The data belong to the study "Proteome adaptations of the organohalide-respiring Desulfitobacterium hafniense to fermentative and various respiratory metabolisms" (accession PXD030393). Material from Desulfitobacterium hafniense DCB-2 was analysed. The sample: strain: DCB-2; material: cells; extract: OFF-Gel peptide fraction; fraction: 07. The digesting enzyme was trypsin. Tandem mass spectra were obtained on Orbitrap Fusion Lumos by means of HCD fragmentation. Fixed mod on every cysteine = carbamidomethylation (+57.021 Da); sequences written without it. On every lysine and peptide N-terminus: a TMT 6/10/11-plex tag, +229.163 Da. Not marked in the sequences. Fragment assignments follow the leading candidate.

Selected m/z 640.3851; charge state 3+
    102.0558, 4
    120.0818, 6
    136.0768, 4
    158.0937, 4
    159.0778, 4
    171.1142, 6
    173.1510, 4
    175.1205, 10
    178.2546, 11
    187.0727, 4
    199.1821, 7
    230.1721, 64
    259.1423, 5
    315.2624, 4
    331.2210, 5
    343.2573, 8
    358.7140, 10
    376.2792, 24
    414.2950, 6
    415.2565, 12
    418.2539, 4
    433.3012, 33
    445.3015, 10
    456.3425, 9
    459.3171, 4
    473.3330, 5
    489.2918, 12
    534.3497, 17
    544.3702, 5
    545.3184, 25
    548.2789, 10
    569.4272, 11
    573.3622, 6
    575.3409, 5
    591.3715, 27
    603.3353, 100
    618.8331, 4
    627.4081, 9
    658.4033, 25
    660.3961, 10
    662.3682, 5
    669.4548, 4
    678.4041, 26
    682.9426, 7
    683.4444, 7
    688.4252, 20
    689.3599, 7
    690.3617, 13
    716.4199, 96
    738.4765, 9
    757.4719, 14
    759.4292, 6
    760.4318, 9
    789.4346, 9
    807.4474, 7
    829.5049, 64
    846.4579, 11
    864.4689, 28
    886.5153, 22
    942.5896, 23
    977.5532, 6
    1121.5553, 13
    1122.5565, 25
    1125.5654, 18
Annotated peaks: 102.0558 (E immonium); 159.0778 (int. SA); 171.1142 (int. LG); 187.0727 (int. GE); 230.1721 (cleaved tag); 331.2210 (b1); 376.2792 (y1); 418.2539 (b2); 433.3012 (y2); 489.2918 (b3); 534.3497 (y3); 573.3622 (y4-H2O); 575.3409 (a4); 591.3715 (y4); 603.3353 (b4); 660.3961 (y5-H2O); 678.4041 (y5); 688.4252 (a5); 716.4199 (b5); 789.4346 (y6-H2O); 807.4474 (y6); 829.5049 (b6); 846.4579 (y7-H2O); 864.4689 (y7); 942.5896 (b7); 977.5532 (y8)
Possible identities:
#1 TSANILLLGESGTGK - 99%
Chemical formula: C78[13C]8H149N19[15N]2O27
Calculated mass: 1918.1141 Da
Mass error: +10.1 ppm
Matched intensity: 63%
Cleavages seen: 14 of 14
Stretches of unproven order: none